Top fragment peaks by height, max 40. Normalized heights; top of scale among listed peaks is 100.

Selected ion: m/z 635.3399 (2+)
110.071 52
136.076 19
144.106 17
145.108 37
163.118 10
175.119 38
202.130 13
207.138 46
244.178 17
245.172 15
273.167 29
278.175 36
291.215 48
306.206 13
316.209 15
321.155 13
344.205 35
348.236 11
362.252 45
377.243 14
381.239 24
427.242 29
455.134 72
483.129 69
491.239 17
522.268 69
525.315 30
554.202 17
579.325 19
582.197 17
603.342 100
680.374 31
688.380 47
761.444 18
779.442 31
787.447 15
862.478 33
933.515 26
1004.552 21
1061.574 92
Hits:
1) [iTRAQ4plex]-GAAM[Oxidation]VTAVAYR: 0.99
Molecular formula: C52[13C]3H92N15[15N]O16S
Calculated mass: 1268.6669 Da
Precursor error: -1.3 ppm
Backbone bonds with an ion: 7 of 10
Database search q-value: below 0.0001
Measured neutral mass: 1268.665 Da
Annotated peaks:
- Imm-Y, 136.076
- cleaved tag, 145.108
- y1, 175.119
- b1, 202.130
- a2, 245.172
- b2, 273.167
- a3, 316.209
- y2-17, 321.155
- b3, 344.205
- b4-64, 427.242
- b4, 491.239
- y5, 579.325
- parent-64^2, 603.342
- y6, 680.374
- y7, 779.442
- y8-64, 862.478
- y9-64, 933.515
- y10-64, 1004.552

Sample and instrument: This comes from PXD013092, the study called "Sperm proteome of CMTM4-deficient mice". Species of origin: Mus musculus. Sample details: material: sperm; itraq mix: Cmtm4 knockout and wild type. Proteins were cut into peptides with trypsin. Instrument used: Q Exactive.